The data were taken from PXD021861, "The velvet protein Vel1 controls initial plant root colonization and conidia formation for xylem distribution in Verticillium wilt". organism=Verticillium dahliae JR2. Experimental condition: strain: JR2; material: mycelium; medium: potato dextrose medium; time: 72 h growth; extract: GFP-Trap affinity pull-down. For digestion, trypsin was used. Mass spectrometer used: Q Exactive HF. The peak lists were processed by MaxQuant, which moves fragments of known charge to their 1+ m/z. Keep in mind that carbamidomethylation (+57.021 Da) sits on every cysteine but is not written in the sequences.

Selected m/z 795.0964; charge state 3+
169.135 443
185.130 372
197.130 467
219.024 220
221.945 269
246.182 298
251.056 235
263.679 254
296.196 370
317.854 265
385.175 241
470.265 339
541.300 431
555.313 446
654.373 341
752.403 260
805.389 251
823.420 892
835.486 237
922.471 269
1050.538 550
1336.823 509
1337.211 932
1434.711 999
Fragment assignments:
246.182: y2
823.420: y7
922.471: y8
1050.538: y10
1434.711: y14
185.130: b2
555.313: b6
654.373: b7
169.135: internal VP-CO
197.130: internal VP
296.196: internal VPV
385.175: internal PGTE
First choice: LAIAADVPVVPGTEGAVATFEEVK (prob. 90%)
Formula: C108H175N25O35; Mass error: -0.4 ppm; Intensity explained: 58%; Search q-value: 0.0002; Residues the ladder does not order: L1-A2, I3-D6, P8-V10, P11-E14, G15-A16, A18-E22, V23-K24